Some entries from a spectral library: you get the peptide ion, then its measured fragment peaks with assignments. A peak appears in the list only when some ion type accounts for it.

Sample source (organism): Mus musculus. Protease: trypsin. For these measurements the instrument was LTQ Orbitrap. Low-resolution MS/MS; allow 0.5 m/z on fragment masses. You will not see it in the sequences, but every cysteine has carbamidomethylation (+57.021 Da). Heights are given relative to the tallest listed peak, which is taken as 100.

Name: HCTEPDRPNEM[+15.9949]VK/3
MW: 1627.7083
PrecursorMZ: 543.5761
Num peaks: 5
500.2 8 a4
502.7 10 y8^2
522.4 100 y4
528.2 16 b4
746.3 23 y12^2
Conf.: firm

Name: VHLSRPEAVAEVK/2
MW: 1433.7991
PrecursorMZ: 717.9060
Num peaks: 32
237.0 7 b2
246.1 11 y2
350.2 7 b3
446.1 14 y4 or b8^2
495.3 14 b9^2
531.0 28 b10^2
593.3 9 b5
595.5 100 b11^2
599.9 7 y11^2
616.4 8 y6
645.3 31 b12^2
668.3 12 y12^2
673.4 3 b6-NH3
708.9 6 parent-H2O^2
819.5 9 b7
820.4 6 b7+i
824.4 4 y8-H2O
842.5 11 y8
843.4 4 y8+i
890.5 5 b8
989.5 18 b9
990.6 7 b9+i
1060.6 11 b10
1061.6 6 b10+i
1085.7 7 y10
1086.6 4 y10+i
1189.6 49 b11
1190.6 29 b11+i
1198.7 10 y11
1199.8 6 y11+i
1288.7 15 b12
1289.7 13 b12+i
Conf.: firm

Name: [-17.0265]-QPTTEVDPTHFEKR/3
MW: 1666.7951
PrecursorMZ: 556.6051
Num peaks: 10
393.3 32 b4-H2O
411.3 16 b4
457.8 100 y7^2
487.6 50 y12^3
522.2 34 b5-H2O
540.5 57 b5
545.0 72 b10^2
565.1 34 y9^2
629.6 84 y10^2
680.1 52 y11^2
Conf.: firm

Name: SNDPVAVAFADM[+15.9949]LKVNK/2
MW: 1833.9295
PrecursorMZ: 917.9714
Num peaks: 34
360.1 4 y3
488.3 8 y4
513.3 5 b5
567.2 5 b6-NH3
584.2 14 b6
585.2 6 b6+i
662.0 4 y12^2
666.4 5 b7-NH3
683.4 29 b7
684.4 13 b7+i
736.4 4 b8-H2O
737.5 6 b8-NH3
748.4 16 y6
749.4 5 y6+i
754.5 11 b8
760.1 100 y14^2
817.5 11 y15^2
863.4 11 y7
864.5 6 y7+i
874.5 6 y16^2
934.5 12 y8
1081.5 28 y9
1082.6 13 y9+i
1087.5 6 b11
1152.6 63 y10
1153.6 36 y10+i
1234.5 4 b12
1251.6 22 y11
1252.6 13 y11+i
1322.7 14 y12
1323.7 8 y12+i
1347.6 4 b13
1574.7 9 b15
1575.7 8 b15+i
Conf.: firm

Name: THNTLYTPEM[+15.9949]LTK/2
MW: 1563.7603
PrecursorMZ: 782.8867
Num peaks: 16
239.1 25 b2
549.3 26 b5-H2O
567.4 25 b5
712.4 25 b6-H2O
730.4 65 b6
731.5 32 b6+i
734.4 76 y6
774.2 58 parent-H2O^2
813.5 15 b7-H2O
835.5 55 y7
836.6 17 y7+i
998.6 100 y8
999.6 32 y8+i
1111.7 21 y9
1212.7 25 y10
1213.8 24 y10+i
Conf.: firm